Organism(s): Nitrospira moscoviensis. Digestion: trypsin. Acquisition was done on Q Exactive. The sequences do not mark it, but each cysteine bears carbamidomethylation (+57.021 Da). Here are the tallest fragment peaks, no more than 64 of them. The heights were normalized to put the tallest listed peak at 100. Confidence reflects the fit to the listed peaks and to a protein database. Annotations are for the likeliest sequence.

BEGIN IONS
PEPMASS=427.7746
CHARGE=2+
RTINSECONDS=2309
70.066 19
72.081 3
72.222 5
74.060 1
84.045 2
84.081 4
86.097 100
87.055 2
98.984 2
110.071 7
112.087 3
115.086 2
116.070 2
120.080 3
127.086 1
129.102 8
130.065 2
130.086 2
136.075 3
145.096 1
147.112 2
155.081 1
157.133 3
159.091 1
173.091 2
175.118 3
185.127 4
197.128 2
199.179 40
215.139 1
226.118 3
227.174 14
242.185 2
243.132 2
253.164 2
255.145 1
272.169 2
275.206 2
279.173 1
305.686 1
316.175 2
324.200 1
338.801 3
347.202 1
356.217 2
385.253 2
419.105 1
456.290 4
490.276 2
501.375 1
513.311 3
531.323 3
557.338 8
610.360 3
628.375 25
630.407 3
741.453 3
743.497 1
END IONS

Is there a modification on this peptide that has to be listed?
None.

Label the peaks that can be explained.
70.066 imm(P), 74.060 imm(T), 86.097 imm(L/I), 112.087 imm(R-NH3), 116.070 y1, 145.096 internal AT-CO, 155.081 internal AT-H2O, 157.133 internal LA-CO, 173.091 internal AT, 185.127 internal LA, 199.179 a2, 227.174 b2, 255.145 y2-NH3, 272.169 y2, 279.173 y5^2, 305.686 y6-H2O^2, 385.253 y3, 456.290 y4, 557.338 y5, 610.360 y6-H2O, 628.375 y6, 741.453 y7

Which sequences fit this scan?
1) LLATAIRP, 99%

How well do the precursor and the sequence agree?
The theoretical m/z is 427.7765, which gives an error of -4.5 ppm.